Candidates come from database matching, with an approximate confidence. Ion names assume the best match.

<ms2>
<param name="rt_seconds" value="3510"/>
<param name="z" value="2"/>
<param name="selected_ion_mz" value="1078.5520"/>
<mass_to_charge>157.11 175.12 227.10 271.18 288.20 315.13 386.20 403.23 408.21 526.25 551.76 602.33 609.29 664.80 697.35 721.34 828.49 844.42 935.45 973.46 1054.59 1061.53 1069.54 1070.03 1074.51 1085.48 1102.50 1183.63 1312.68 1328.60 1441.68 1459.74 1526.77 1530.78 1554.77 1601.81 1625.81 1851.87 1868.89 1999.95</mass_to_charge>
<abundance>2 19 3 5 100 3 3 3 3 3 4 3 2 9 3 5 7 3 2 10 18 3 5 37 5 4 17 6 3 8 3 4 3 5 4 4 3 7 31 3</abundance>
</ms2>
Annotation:
175.12	y_1 +R
288.20	y_2 +I
403.23	y_3 +D
602.33	y_5 +AQ
828.49	y_7 +LL
1054.59	y_9 +PE
1183.63	y_10 +E
1312.68	y_11 +E
1459.74	y_12 +F
1530.78	y_13 +A
1601.81	y_14 +A
408.21	b_4
697.35	b_7 +FAA
844.42	b_8 +F
973.46	b_9 +E
1102.50	b_10 +E
551.76	b_10++
1328.60	b_12 +PE
664.80	b_12++
1441.68	b_13 +L
721.34	b_13++
1554.77	b_14 +L
1625.81	b_15 +A
1868.89	b_17 +QD
157.11	y_1-H2O
271.18	y_2-NH3
386.20	y_3-NH3
609.29	b_6-NH3
1085.48	b_10-NH3
1851.87	b_17-NH3
1074.51	a_10
1526.77	a_14
1069.54	p-H2O++
1070.03	p-NH3++
227.10	int. EP
315.13	int. AQD
Likeliest peptide: RGGHFAAFEEPELLAQDIR, 99%
Mods: none | Monoisotopic mass: 2155.0811 Da | Error: +3.9 ppm | Matched intensity: 97% | Bonds covered: 14 of 18 | Protein match: Epoxide hydrolase 1 (EPHX1, P07099) | Residues: 428-446 | Protein's organism: Homo sapiens | Neutral mass: 2155.089 Da | Residues whose order the peaks leave open: R1-H4, P11-E12

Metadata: The material is from Homo sapiens. Recorded for this sample: clinical group: histologically normal; time: fetal; material: liver; extract: basic reversed-phase peptide fractionation; method: basic reversed-phase fractionation, LTQ Orbitrap Elite; fraction: 06. Method used for fragmentation: HCD.